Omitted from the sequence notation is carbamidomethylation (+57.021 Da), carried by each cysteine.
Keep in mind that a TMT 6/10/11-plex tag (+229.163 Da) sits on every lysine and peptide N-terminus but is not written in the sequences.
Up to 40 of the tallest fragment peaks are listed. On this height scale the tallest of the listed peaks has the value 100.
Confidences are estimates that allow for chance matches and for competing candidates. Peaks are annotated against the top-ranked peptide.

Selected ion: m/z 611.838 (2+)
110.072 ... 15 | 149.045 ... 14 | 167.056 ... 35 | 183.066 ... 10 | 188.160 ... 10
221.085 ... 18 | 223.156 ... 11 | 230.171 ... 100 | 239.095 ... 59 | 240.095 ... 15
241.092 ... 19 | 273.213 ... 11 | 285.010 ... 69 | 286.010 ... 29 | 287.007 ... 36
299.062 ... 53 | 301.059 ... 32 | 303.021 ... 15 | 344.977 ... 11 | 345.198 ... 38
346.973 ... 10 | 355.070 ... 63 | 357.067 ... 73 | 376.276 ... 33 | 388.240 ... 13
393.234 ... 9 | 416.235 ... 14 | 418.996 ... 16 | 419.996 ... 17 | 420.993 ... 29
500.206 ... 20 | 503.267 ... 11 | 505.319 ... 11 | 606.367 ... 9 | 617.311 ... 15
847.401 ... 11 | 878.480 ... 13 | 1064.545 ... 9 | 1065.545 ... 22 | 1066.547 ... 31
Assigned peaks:
whole tag: 230.17
b1: 345.20
y1: 376.28
a2: 388.24
b2: 416.24
b3: 503.27
y2: 505.32
y3: 606.37
b4: 617.31
b6: 847.40
y6: 878.48
Ranking:
- N(+0.98)ASNTEK	99%
Mods: deamidation on N1; Formula: C45[13C]8H89N11[15N]2O19; Monoisotopic mass: 1221.6607 Da; Intensity explained: 26%; Cleavages seen: 6 of 6; Neutral mass: 1221.661 Da; Order not shown by the fragments: none

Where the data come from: The sample under study is from Mus musculus. Experimental condition: strain: C57BL/6J; material: pancreatic islets.